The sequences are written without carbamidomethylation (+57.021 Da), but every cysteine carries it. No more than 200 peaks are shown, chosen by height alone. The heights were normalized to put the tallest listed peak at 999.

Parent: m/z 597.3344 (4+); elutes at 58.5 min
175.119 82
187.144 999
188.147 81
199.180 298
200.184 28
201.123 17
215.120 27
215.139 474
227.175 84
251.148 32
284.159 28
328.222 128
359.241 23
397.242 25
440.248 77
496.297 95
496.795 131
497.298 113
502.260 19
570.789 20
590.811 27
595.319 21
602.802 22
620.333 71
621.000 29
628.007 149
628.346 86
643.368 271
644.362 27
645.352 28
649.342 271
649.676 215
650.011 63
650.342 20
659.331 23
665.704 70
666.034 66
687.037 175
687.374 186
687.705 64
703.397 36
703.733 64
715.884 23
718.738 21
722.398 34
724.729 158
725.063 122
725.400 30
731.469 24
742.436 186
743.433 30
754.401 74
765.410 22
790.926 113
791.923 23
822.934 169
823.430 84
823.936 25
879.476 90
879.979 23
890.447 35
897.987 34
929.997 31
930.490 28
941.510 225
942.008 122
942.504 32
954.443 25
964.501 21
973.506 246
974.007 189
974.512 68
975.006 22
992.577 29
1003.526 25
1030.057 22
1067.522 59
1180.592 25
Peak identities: 175.119 -> y1 +R, 359.241 -> y3 +AL, 496.297 -> y4 +H, 643.368 -> y5 +F, 742.436 -> y6 +V, 440.248 -> y7++ +H, 992.577 -> y8 +L, 496.795 -> y8++, 754.401 -> y12++, 879.476 -> y14++ +LH, 929.997 -> y15++ +T, 620.333 -> y15+++, 973.506 -> y16++ +S, 649.342 -> y16+++, 1030.057 -> y17++ +I, 687.037 -> y17+++, 724.729 -> y18+++ +L, 215.139 -> b2 +TL, 328.222 -> b3 +L, 822.934 -> b14++, 722.398 -> y12-CH4SO++, 941.510 -> y16-CH4SO++, 964.501 -> y16-H2O++, 187.144 -> a2, 199.180 -> int(LL-CO), 201.123 -> int(IS), 227.175 -> int(LL), 251.148 -> int(LH), 188.147 -> a2 iso1, 200.184 -> int(LL-CO) iso1, 497.298 -> y8++ iso1, 649.676 -> y16+++ iso1, 650.011 -> y16+++ iso2, 650.342 -> y16+++ iso3, 687.374 -> y17+++ iso1, 687.705 -> y17+++ iso2, 725.063 -> y18+++ iso1, 725.400 -> y18+++ iso2, 743.433 -> y6 iso1, 823.430 -> b14++ iso1, 823.936 -> b14++ iso2, 879.979 -> y14++ iso1, 942.008 -> y16-CH4SO++ iso1, 942.504 -> y16-CH4SO++ iso2, 974.007 -> y16++ iso1, 974.512 -> y16++ iso2, 975.006 -> y16++ iso3
Rank 1: TLLISTLHRPM(+15.99)DLHVFHALR
Posterior probability: 99%
Modifications: oxidation on M11; Formula: C108H176N32O27S; Bonds covered: 13 of 19; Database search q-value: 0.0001; Protein match: Prolow-density lipoprotein receptor-related protein 1 (Lrp1, Q91ZX7); Residues: 3267-3286; Taxon: Mus musculus; Precursor neutral mass: 2385.308 Da; Residues whose order the peaks leave open: T1-L2, L7-H8, R9-D12, A18-L19

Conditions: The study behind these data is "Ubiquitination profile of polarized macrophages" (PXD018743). The sample comes from Mus musculus. Recorded for this sample: material: macrophages; treatment: lipopolysaccharide; extract: K-ε-GG ubiquitin remnant peptide enrichment. The digest was prepared with trypsin. These are HCD spectra acquired on Q Exactive.